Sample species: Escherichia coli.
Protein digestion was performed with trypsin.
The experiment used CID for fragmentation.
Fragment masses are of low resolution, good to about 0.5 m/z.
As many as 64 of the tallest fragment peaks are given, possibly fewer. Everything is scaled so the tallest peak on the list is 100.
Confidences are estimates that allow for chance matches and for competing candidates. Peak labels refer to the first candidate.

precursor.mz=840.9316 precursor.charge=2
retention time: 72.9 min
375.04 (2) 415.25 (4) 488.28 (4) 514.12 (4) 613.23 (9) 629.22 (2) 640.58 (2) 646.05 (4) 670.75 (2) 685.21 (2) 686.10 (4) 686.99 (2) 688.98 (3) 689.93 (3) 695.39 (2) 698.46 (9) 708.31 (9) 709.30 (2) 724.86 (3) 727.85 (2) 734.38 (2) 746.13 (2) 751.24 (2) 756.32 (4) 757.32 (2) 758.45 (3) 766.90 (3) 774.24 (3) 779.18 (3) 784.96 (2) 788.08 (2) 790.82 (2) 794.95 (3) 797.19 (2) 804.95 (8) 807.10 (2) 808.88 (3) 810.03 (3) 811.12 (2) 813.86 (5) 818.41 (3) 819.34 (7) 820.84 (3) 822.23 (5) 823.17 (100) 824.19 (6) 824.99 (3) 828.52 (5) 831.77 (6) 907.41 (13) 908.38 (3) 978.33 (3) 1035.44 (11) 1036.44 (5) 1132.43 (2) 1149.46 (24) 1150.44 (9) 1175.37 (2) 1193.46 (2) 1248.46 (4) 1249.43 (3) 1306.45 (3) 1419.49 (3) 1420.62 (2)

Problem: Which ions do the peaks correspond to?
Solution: {"y3 +IDK": 375.04, "y4 +L": 488.28, "y6 +GY": 708.31, "y8 +AQ": 907.41, "y10 +GA": 1035.44, "y11 +N": 1149.46, "y13 2+ +FV": 698.46, "b8": 774.24, "b12": 1193.46, "b13 +L": 1306.45, "y7-H2O": 818.41, "y7-NH3": 819.34, "y11-NH3": 1132.43, "b4-H2O": 415.25, "b5-H2O": 514.12, "b6-NH3": 629.22, "b7-H2O": 685.21, "b8-H2O": 756.32, "b12-H2O": 1175.37, "y6 isotope": 709.30, "y8 isotope": 908.38, "y10 isotope": 1036.44, "y11 isotope": 1150.44}

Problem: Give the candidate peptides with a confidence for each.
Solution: EGVFVNGAAQGYLIDK
Certainty: secure
Could also be: none in contention